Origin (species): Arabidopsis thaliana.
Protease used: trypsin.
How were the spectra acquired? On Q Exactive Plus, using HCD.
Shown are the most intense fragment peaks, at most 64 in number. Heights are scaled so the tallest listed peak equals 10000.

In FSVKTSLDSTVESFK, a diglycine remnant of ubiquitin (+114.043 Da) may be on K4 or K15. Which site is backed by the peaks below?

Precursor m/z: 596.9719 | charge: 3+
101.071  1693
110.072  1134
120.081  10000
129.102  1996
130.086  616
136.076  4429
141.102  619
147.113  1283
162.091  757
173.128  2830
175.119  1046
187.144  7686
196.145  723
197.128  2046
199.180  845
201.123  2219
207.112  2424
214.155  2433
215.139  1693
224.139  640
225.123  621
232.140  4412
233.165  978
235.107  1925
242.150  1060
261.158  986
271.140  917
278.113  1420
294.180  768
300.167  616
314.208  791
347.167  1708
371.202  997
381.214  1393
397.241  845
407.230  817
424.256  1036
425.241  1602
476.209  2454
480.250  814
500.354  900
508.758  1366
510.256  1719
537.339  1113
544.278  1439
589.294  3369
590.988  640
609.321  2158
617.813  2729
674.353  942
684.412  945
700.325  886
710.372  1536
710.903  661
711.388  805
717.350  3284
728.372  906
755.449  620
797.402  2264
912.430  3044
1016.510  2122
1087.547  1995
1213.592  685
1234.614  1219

A fit to y5 at 609.321, y7 at 797.402 and y8 at 912.430 is obtained with K4 and not with K15. Modified at K4: FSVK(+114.04)TSLDSTVESFK.

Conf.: 99%
Fragment annotation:
120.08  imm. F
912.43  y8
207.11  a2
797.40  y7
609.32  y5
129.10  y1-18
235.11  b2
510.26  y4
710.37  y6
381.21  y3
147.11  y1
728.37  y12^2+
294.18  y2
1213.59  y11
130.09  y1-17